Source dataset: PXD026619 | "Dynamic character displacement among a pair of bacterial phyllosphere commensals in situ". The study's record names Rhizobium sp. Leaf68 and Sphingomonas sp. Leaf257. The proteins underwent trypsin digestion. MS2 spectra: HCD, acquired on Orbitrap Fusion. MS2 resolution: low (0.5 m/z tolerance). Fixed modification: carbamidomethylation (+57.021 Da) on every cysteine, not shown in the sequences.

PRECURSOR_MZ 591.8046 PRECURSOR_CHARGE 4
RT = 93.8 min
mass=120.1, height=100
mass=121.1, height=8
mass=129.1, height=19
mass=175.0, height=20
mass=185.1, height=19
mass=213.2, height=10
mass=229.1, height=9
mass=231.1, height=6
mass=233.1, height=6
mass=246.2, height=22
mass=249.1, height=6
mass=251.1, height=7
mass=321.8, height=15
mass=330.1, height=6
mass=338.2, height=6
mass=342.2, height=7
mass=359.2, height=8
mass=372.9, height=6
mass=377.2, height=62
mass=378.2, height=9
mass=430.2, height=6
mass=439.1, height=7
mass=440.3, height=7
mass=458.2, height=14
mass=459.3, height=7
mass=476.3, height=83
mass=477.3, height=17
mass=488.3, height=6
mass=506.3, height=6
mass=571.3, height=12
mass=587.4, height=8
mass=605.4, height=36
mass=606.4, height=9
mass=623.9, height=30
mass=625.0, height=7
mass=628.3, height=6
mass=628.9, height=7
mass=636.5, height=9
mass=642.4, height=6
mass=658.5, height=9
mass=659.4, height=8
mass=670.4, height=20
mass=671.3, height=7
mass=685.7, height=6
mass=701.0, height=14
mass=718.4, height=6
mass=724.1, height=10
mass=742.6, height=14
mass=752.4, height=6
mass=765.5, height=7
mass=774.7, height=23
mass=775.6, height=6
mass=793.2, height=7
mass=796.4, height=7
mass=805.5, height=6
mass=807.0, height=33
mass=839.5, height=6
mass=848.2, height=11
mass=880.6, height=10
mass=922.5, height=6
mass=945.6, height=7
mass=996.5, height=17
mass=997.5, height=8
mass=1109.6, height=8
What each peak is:
* 175.0 = y1+ +R
* 246.2 = y2+ +A
* 377.2 = y3+ +M
* 476.3 = y4+ +V
* 605.4 = y5+ +E
* 752.4 = y6+ +F
* 996.5 = y8+ +DE
* 1109.6 = y9+ +I
* 623.9 = y10++ +H
* 724.1 = y12++ +SI
* 774.7 = y13++ +T
* 848.2 = y14++ +F
* 213.2 = b2+ +IV
* 571.3 = b5+ +KDD
* 670.4 = b6+ +V
* 628.3 = b11++
* 742.6 = b13++ +ID
* 807.0 = b14++ +E
* 880.6 = b15++ +F
* 229.1 = y2-NH3+
* 359.2 = y3-H2O+
* 458.2 = y4-H2O+
* 765.5 = y13-H2O++
* 185.1 = a2+
* 642.4 = a6+
* 120.1 = immonium F
* 378.2 = y3+ iso1
* 477.3 = y4+ iso1
* 606.4 = y5+ iso1
* 997.5 = y8+ iso1
Candidate sequences:
#1 IVKDDVFTSIHIDEFEVMAR (99%)
Molecular formula: C106H166N26O33S | Error: +2.6 ppm | Share of listed intensity explained: 71% | Bond coverage: 15 of 19 | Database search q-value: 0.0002 | Precursor neutral mass: 2363.189 Da